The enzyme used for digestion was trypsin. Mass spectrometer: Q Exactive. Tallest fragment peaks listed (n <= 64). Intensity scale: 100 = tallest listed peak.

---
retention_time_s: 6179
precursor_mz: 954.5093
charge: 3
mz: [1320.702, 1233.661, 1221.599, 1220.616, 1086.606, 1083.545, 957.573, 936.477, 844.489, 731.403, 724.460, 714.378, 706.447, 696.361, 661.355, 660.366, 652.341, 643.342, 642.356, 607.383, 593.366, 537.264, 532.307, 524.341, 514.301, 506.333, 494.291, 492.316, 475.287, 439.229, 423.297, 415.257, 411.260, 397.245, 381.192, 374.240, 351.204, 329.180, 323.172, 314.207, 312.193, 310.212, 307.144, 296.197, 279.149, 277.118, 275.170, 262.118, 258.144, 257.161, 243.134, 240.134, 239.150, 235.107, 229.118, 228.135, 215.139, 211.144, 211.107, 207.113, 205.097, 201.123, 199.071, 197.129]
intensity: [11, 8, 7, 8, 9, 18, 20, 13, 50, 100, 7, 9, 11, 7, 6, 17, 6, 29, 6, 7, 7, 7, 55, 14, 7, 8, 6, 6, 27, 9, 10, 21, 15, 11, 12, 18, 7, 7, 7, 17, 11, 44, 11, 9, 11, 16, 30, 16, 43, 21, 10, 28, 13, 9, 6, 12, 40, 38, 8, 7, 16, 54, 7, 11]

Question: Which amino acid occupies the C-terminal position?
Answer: Lysine, written K.

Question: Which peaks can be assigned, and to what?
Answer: y2 +QK 275.170, y3 +V 374.240, y4 +T 475.287, y5 +G 532.307, y6 +Q 660.366, y7 +A 731.403, y8 +L 844.489, y9 +I 957.573, y10 +E 1086.606, y12 +SF 1320.702, b2 +SI 201.123, b3 +I 314.207, b4 +T 415.257, b7 +PIV 724.460, y2-H2O 257.161, y2-NH3 258.144, y5-H2O 514.301, y6-H2O 642.356, y6-NH3 643.342, y7-NH3 714.378, y12-NH3(2+) 652.341, b3-H2O 296.197, b4-H2O 397.245, b5-H2O 494.291, b6-H2O 607.383, b7-H2O 706.447, internal-IT-H2O 197.129, internal-SF-CO 207.113, internal-PI 211.144, internal-IT 215.139, internal-VQ 228.135, internal-SF 235.107, internal-EI 243.134, internal-FE 277.118, internal-PIV 310.212, internal-ITP 312.193, internal-ITN 329.180, internal-TPIV 411.260, internal-PIVI 423.297, internal-PIVIT 524.341

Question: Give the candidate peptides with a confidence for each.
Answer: SIITPIVITNSDASESFEILAQGTVQK
Assignment confidence: 0.99
Alternative assignments: none